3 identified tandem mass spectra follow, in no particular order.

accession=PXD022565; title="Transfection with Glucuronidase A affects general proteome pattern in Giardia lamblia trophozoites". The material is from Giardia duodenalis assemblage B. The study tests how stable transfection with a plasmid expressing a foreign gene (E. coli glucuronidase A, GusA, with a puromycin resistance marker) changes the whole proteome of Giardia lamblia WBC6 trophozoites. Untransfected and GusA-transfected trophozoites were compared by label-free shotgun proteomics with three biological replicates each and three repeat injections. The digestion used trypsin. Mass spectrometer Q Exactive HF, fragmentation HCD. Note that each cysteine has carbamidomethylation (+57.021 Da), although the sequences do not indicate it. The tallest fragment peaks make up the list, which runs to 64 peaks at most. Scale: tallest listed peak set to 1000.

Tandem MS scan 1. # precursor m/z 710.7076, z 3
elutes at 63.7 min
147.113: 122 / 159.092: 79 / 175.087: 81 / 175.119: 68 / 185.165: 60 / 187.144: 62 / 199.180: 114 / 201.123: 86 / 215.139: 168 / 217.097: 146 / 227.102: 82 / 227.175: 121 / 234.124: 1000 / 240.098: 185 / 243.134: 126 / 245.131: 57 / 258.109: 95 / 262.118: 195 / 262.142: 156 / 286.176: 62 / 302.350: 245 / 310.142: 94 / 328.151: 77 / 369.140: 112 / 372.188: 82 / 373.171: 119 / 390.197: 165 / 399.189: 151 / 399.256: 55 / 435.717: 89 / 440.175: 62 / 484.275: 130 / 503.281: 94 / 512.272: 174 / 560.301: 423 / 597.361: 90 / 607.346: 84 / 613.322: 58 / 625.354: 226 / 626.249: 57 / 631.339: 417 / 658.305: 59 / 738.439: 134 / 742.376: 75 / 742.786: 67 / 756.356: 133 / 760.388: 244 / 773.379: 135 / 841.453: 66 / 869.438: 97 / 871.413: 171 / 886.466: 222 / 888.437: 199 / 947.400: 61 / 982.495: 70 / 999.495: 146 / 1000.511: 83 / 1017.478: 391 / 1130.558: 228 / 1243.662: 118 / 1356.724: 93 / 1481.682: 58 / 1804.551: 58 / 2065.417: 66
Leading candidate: NFPETALLLIEQEAGLQDK selected as M+1 (highly likely)
Formula: C95H153N23O32 | Measured neutral mass: 2129.101 Da (M+1 peak)
Peaks accounted for:
y1+ 147.113
y2+ 262.142
y3+ 390.197
y4+ 503.281
y5+ 560.301
y6+ 631.339
y7+ 760.388
y8+ 888.437
y9+ 1017.478
y10+ 1130.558
y11+ 1243.662
y12+ 1356.724
b2+ 262.118
b7+ 773.379
b8+ 886.466
y3-H2O+ 372.188
y3-NH3+ 373.171
y6-H2O+ 613.322
y7-H2O+ 742.376
y8-NH3+ 871.413
y8-H2O++ 435.717
b7-NH3+ 756.356
b8-NH3+ 869.438
a2+ 234.124
int LL-CO 199.180
int IE-CO 215.139
int PE 227.102
int LL 227.175
int EQ-H2O 240.098
int IE 243.134
int EQ 258.109
int TAL 286.176
int PET-H2O 310.142
int PET 328.151
int PETA 399.189
int LIEQ 484.275
int PETAL 512.272
int PETALL 625.354

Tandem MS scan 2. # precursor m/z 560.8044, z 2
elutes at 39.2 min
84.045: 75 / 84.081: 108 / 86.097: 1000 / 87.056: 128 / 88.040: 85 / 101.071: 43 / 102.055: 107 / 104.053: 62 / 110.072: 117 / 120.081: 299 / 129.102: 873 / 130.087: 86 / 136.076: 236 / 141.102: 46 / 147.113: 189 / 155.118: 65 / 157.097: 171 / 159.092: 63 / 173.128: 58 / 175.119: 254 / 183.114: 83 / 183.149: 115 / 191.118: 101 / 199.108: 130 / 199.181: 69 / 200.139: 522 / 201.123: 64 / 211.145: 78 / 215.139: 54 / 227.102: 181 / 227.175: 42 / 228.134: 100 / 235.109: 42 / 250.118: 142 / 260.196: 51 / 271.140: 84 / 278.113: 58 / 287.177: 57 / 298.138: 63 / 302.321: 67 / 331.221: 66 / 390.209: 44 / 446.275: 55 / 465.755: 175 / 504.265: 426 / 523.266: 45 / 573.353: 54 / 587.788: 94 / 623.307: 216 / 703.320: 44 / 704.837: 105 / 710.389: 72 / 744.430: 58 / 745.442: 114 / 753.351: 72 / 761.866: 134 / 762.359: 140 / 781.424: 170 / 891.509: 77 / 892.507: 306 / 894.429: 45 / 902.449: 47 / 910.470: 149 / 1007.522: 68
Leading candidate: LPEAYTWIK (almost certain)
Formula: C55H81N11O14 | Measured neutral mass: 1119.594 Da
Peaks accounted for:
y1+ 147.113
y2+ 260.196
y3+ 446.275
y5+ 710.389
y6+ 781.424
y7+ 910.470
y8+ 1007.522
y8++ 504.265
b2+ 211.145
y1-H2O+ 129.102
y1-NH3+ 130.087
a2+ 183.149
int PEA 298.138
imm. E-H2O 84.045
imm. K-NH3 84.081
imm. L/I 86.097
imm. E 102.055
imm. Y 136.076
imm. W 159.092

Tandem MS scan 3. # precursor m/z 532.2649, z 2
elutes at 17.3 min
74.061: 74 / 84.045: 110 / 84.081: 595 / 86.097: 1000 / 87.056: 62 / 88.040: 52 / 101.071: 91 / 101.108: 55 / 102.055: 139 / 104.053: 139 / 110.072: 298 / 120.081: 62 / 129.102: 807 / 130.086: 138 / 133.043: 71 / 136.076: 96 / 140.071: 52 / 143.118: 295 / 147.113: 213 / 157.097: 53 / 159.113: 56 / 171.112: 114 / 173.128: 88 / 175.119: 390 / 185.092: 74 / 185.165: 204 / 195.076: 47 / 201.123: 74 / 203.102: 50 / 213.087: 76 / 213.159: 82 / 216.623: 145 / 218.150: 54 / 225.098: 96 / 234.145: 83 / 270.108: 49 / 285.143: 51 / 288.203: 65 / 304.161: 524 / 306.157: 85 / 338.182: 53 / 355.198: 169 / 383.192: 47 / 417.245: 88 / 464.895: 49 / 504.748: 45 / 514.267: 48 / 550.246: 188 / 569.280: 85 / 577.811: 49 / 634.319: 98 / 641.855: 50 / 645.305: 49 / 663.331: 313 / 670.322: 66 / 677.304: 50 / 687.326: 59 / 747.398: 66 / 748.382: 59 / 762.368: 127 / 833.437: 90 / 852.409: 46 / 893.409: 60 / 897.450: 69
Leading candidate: ETGILSNDSK (almost certain)
Formula: C43H74N12O19 | Measured neutral mass: 1062.515 Da
Peaks accounted for:
y1+ 147.113
y2+ 234.145
y5+ 550.246
y6+ 663.331
y8+ 833.437
y1-H2O+ 129.102
y1-NH3+ 130.086
b2-H2O+ 213.087
b3-H2O+ 270.108
b4-H2O+ 383.192
a1+ 102.055
a2+ 203.102
imm. T 74.061
imm. E-H2O 84.045
imm. K-NH3 84.081
imm. L/I 86.097
imm. N 87.056
imm. D 88.040
imm. K 101.108